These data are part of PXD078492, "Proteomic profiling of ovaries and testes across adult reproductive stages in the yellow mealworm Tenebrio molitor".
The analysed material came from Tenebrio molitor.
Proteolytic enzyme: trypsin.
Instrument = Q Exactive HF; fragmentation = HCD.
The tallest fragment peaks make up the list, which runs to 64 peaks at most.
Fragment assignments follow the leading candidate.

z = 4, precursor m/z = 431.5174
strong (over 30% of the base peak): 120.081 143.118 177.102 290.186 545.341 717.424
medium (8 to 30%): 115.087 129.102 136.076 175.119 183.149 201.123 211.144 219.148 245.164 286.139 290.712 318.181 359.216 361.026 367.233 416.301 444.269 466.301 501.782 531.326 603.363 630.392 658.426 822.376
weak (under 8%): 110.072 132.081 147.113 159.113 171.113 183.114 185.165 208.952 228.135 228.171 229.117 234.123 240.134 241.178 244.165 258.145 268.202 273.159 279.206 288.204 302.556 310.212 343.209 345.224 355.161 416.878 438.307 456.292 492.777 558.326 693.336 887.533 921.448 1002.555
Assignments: 143.12: a1; 171.11: b1; 175.12: y1; 240.13: internal GLS-18; 258.15: internal GLS; 286.14: internal LDG; 288.20: y2; 310.21: internal PLV; 359.22: y6^2; 416.30: y3; 438.31: internal KPLV; 444.27: y8^2; 492.78: y9-18^2; 501.78: y9^2; 531.33: y4; 558.33: y10^2; 630.39: y5; 717.42: y6; 887.53: y8; 1002.56: y9
Match: (cam)-IKPLVLDGLSVDKLR
Certainty: 85%
Modified residues: carbamidomethylation on the N-terminus; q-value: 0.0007; Species: Tenebrio molitor